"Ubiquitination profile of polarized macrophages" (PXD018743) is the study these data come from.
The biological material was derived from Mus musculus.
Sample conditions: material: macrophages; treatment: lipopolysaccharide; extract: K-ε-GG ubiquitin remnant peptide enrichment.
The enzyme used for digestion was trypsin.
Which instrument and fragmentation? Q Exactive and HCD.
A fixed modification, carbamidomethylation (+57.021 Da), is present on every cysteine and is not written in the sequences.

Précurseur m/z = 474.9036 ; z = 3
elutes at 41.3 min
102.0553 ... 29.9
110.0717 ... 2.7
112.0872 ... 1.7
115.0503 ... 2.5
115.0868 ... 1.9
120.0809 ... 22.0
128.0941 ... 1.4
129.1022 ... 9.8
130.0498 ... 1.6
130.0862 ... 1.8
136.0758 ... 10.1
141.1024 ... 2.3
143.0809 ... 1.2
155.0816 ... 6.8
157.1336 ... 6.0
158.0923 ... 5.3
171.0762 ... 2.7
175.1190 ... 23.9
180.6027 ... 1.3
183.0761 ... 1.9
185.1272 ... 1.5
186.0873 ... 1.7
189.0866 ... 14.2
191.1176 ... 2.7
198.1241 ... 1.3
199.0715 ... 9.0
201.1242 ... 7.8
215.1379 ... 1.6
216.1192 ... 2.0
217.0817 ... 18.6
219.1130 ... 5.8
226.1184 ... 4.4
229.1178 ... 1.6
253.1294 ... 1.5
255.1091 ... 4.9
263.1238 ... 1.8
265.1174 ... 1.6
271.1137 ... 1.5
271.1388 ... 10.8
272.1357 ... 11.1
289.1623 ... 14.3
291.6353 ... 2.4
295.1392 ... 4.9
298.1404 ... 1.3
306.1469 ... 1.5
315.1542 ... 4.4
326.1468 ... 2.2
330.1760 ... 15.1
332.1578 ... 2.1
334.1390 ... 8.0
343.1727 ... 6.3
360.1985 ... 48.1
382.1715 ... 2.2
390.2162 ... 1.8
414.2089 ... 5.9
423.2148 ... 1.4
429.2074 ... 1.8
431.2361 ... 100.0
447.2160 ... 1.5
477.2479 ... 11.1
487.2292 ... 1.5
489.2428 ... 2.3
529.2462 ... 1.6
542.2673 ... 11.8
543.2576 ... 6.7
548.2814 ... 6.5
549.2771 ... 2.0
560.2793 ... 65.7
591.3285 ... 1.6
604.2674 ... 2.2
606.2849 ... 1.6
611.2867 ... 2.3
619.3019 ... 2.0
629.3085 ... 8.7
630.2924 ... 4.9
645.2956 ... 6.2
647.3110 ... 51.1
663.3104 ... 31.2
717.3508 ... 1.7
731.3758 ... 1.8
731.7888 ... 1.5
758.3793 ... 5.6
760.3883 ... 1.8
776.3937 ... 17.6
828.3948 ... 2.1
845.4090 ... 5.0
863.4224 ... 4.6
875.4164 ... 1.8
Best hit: SK(+114.04)FADLSEAANR 99%
Error: -0.7 ppm
Share of listed intensity explained: 84%
Cleavages seen: 10 of 11
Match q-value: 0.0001
Source protein: Vimentin (Vim, P20152)
Location: 293-304
Taxon: Mus musculus
Measured neutral mass: 1421.689 Da
Assignments: 102.0553 = E immonium, 112.0872 = R-NH3 immonium, 115.0868 = internal-AA-CO, 120.0809 = F immonium, 143.0809 = internal-AA, 158.0923 = y1-NH3, 175.1190 = y1, 180.6027 = y3 2+, 186.0873 = internal-AN, 189.0866 = internal-SE-CO, 191.1176 = internal-FA-CO, 199.0715 = internal-SE-H2O, 201.1242 = internal-LS, 216.1192 = y4 2+, 217.0817 = internal-SE, 219.1130 = internal-FA, 229.1178 = internal-DL, 272.1357 = y2-NH3, 289.1623 = y2, 315.1542 = y6-H2O 2+, 330.1760 = b2, 332.1578 = b5 2+, 334.1390 = internal-FAD, 343.1727 = y3-NH3, 360.1985 = y3, 390.2162 = internal-K(+114.04)F, 414.2089 = y4-NH3, 423.2148 = b7-H2O 2+, 429.2074 = y8-H2O 2+, 431.2361 = y4, 477.2479 = b3, 542.2673 = y5-H2O, 543.2576 = y5-NH3, 548.2814 = b4, 560.2793 = y5, 629.3085 = y6-H2O, 630.2924 = y6-NH3, 645.2956 = b5-H2O, 647.3110 = y6, 663.3104 = b5, 758.3793 = b6-H2O, 760.3883 = y7, 776.3937 = b6, 845.4090 = b7-H2O, 863.4224 = b7, 875.4164 = y8